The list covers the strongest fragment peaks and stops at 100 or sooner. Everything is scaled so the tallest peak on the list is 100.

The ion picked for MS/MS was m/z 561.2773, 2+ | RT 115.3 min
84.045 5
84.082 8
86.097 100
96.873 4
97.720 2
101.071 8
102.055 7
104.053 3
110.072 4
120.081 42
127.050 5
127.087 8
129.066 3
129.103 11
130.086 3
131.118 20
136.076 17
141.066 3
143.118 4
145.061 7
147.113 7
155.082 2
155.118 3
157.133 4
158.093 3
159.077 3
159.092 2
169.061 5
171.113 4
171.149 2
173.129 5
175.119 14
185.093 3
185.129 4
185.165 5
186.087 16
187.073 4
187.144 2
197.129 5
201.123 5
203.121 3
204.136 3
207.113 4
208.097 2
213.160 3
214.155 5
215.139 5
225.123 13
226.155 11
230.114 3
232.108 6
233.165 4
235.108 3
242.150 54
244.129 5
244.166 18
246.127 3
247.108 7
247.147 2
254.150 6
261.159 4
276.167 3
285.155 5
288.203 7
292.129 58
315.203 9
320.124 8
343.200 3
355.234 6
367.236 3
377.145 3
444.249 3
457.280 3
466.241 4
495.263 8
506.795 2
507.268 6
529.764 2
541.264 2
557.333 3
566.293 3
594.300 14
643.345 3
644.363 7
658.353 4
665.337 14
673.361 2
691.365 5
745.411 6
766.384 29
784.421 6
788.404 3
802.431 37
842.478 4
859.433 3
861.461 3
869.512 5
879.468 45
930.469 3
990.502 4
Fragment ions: 147.113 (y1) | 244.166 (y2) | 315.203 (y3) | 444.249 (y4) | 557.333 (y5) | 644.363 (y6) | 745.411 (y7) | 802.431 (y8) | 320.124 (b2) | 377.145 (b3) | 129.103 (y1-H2O) | 130.086 (y1-NH3) | 226.155 (y2-H2O) | 784.421 (y8-H2O) | 145.061 (a1) | 292.129 (a2) | 84.045 (imm. E-H2O) | 84.082 (imm. K-NH3) | 86.097 (imm. L/I) | 102.055 (imm. E) | 120.081 (imm. F)
Possible peptides:
* [Carbamidomethyl]-DFGTSLEAPK | low, 50%
* D[Carbamidomethyl]FGTSLEAPK | very low, 15%
These differ only in where the modification sits.

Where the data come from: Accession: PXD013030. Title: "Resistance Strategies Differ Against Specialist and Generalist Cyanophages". Sample conditions: organism: Synechococcus; treatment: cyanophage infection. Protease for the digest: trypsin. The instrument was Q Exactive, and the fragmentation method was HCD.